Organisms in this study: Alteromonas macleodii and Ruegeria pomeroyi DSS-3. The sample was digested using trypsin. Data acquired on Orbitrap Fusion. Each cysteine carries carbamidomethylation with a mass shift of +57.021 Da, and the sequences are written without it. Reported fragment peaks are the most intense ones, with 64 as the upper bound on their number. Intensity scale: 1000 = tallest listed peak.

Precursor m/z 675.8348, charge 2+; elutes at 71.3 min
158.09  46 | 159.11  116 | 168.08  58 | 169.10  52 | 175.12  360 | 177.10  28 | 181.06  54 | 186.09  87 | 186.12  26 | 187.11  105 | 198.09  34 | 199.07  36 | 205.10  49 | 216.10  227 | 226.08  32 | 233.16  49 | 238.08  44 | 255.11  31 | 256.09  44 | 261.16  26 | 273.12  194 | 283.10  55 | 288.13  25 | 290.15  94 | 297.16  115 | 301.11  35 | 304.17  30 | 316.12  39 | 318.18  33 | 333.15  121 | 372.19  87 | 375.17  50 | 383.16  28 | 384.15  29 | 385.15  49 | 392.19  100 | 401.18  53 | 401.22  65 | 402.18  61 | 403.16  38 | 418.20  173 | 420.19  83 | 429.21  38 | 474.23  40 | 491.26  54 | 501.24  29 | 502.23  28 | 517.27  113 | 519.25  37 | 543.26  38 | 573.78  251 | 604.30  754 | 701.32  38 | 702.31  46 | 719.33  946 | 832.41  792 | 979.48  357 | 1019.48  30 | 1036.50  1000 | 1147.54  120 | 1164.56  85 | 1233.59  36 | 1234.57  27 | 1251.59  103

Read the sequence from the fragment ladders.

The precursor has m/z 675.8348 and charge 2+, which gives a neutral mass of 1349.655 Da.

y-ion series, C-terminus onward, starting at 19.018 (water plus a proton):
y1 175.12: +156.10 = R
y2 290.15: +115.03 = D
y3 418.20: +128.05 = Q
y4 517.27: +99.07 = V
y5 604.30: +87.03 = S
y6 719.33: +115.03 = D
y7 832.41: +113.08 = L/I
y8 979.48: +147.07 = F
y9 1036.50: +57.02 = G
y10 1164.56: +128.06 = Q
y11 1251.59: +87.03 = S
Gap from the last y ion to MH+: 99.07 = V

Take a proton (1.007) as the start and read the b series from the N-terminus:
b2 187.11: +186.10 = perhaps S + V (order unknown)
b4 372.19: +185.08 = perhaps A + N, or G + Q (order unknown)
b5 519.25: +147.06 = F

The peptide matched here is VSQGFIDSVQDR; its mass is calculated as 1349.658 Da. Note that the steps do not separate L from I.

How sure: confident
Fragment ions: y1-NH3 = 158.09, a2 = 159.11, b2-H2O = 169.10, y1 = 175.12, internal-GF-CO = 177.10, internal-QG = 186.09, b2 = 187.11, internal-SQ-H2O = 198.09, internal-GF = 205.10, internal-SQ = 216.10, internal-FI-CO = 233.16, internal-FI = 261.16, y2-NH3 = 273.12, y2 = 290.15, b3-H2O = 297.16, internal-GFI = 318.18, internal-QGF = 333.15, b4 = 372.19, y3-NH3 = 401.18, y3 = 418.20, internal-SQGF = 420.19, a5 = 491.26, b5-H2O = 501.24, b5-NH3 = 502.23, y4 = 517.27, b5 = 519.25, y10-H2O(2+) = 573.78, y5 = 604.30, y6-H2O = 701.32, y6-NH3 = 702.31, y6 = 719.33, y7 = 832.41, y8 = 979.48, y9-NH3 = 1019.48, y9 = 1036.50, y10-NH3 = 1147.54, y10 = 1164.56, y11-H2O = 1233.59, y11-NH3 = 1234.57, y11 = 1251.59